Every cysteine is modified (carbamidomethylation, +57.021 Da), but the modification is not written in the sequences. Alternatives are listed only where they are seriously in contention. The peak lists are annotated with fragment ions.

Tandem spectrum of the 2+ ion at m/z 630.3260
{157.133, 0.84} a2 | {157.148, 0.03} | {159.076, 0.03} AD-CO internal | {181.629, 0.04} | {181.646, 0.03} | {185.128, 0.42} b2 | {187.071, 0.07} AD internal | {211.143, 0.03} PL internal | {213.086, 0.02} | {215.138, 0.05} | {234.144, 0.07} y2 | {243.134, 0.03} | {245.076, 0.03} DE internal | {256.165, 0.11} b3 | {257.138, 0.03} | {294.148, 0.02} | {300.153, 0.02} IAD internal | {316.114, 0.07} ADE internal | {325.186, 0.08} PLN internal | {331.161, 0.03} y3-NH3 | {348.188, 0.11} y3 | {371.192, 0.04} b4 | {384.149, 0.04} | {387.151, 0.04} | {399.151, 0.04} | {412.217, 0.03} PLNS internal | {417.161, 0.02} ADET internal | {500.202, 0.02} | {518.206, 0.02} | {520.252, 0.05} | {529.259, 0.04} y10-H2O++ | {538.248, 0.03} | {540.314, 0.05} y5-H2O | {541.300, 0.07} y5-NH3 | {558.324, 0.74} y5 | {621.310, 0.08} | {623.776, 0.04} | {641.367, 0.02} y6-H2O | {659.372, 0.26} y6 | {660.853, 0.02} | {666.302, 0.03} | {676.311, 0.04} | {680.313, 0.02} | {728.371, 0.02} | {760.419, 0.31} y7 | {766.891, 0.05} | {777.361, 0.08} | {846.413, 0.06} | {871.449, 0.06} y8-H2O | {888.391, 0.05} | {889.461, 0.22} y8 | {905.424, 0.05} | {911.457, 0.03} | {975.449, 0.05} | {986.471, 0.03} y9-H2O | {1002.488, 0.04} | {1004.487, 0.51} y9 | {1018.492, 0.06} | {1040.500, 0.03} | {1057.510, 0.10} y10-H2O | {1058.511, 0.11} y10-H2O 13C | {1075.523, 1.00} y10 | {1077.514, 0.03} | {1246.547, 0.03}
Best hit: AIADETTPLNSK, secure, 99%
Modified residues: none
Chemical formula: C53H90N14O21
Matched intensity: 81%
Backbone bonds with an ion: 8 of 11
Source protein: Iron transporter SMF3 (SMF3, Q12078)
Species: Saccharomyces cerevisiae
Peptide ends: one end was not made by the enzyme
Residues the ladder does not order: A1-I2, P8-L9, S11-K12

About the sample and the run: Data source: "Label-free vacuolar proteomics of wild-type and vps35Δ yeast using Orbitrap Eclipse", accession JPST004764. Origin (species): Saccharomyces cerevisiae. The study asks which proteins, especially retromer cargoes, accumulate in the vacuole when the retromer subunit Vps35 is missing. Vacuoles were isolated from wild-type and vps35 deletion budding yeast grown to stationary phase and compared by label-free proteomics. The sample: strain: BY4741; material: isolated vacuoles; genotype: vps35 deletion; time: stationary phase. The sample was digested using trypsin. For these measurements the instrument was Orbitrap Eclipse and fragmentation was done by HCD.